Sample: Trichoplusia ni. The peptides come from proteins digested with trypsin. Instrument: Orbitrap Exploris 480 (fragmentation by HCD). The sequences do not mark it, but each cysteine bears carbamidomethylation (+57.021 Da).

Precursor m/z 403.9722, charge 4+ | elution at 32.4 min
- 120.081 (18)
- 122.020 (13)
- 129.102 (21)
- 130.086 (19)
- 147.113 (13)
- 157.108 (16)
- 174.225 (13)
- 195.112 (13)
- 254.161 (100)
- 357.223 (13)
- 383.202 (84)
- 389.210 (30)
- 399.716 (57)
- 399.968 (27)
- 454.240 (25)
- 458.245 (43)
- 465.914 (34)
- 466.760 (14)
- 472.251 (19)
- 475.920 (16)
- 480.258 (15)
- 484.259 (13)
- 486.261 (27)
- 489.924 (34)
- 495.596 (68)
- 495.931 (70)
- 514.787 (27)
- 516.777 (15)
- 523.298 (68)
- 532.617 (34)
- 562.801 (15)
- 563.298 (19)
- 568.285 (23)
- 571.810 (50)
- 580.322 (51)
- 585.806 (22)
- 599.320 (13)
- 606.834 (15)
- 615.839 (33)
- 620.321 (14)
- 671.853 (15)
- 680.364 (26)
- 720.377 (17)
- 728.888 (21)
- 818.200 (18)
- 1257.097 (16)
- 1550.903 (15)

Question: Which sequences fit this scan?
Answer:
1. RPEANIRECLRAK (confidence 99%)

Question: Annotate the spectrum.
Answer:
129.102 y1-H2O
130.086 y1-NH3
147.113 y1
254.161 b2
357.223 y3-NH3
383.202 b3
399.716 prec-NH3++++
399.968 prec-NH3++++ 13C
454.240 b4
458.245 y7-NH3++
465.914 b11+++
466.760 y7++
486.261 y12+++
514.787 y8-NH3++
523.298 y8++
568.285 b5
571.810 y9-NH3++
580.322 y9++
606.834 y10-H2O++
615.839 y10++
620.321 b10++
671.853 y11-NH3++
680.364 y11++
720.377 y12-NH3++
728.888 y12++

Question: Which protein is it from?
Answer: U5 small nuclear ribonucleoprotein TSSC4 (LOC113501256, A0A7E5WBR2), residues 62 to 74.

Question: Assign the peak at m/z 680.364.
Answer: The ion y11++ accounts for m/z 680.364: the last 11 residues (EANIRECLRAK), charge 2+.